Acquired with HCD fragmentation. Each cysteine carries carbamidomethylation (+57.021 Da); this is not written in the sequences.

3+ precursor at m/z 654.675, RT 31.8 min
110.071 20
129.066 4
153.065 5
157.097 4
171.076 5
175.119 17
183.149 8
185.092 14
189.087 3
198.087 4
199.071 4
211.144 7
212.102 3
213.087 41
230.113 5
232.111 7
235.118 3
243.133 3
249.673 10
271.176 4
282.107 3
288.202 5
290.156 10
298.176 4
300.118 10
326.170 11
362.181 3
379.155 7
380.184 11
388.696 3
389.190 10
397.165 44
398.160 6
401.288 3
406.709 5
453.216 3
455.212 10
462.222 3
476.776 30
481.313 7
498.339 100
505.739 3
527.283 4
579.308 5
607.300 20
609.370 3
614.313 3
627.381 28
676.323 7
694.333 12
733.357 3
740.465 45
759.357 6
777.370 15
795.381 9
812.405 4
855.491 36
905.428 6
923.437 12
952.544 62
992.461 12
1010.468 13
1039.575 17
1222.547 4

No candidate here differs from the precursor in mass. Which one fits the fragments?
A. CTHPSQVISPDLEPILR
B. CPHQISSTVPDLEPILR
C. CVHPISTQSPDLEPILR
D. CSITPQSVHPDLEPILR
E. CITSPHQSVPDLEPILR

C
A count of matched b and y ions gives 16 for A, 13 for B, 20 for C, 13 for D and 13 for E.

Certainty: 99%
Assigned peaks: y1 +R = 175.119, y2 +L = 288.202, y3 +I = 401.288, y4 +P = 498.339, y4++ = 249.673, y5 +E = 627.381, y6 +L = 740.465, y7 +D = 855.491, y8 +P = 952.544, y8++ = 476.776, y9 +S = 1039.575, b3 +CVH = 397.165, b5 +PI = 607.300, b6 +S = 694.333, b7 +T = 795.381, b8 +Q = 923.437, b8++ = 462.222, b9 +S = 1010.468, b9++ = 505.739, b11 +PD = 1222.547, y2-NH3 = 271.176, y4-NH3 = 481.313, y5-H2O = 609.370, b3-H2O = 379.155, b6-H2O = 676.323, b7-H2O = 777.370, b7-H2O++ = 389.190, b8-H2O = 905.428, b8-H2O++ = 453.216, b9-H2O = 992.461, a2 = 232.111, a5 = 579.308, internal-SP-CO = 157.097, internal-ST-H2O = 171.076, internal-PI-CO = 183.149, internal-SP = 185.092, internal-ST = 189.087, internal-PI = 211.144, internal-TQ-H2O = 212.102, internal-PD = 213.087, internal-TQ = 230.113, internal-HP = 235.118, internal-LE = 243.133, internal-SPD-H2O = 282.107, internal-PIS = 298.176, internal-SPD = 300.118, internal-PDL = 326.170, internal-PDLE = 455.212, internal-PISTQ = 527.283, internal-PISTQS = 614.313, immonium H = 110.071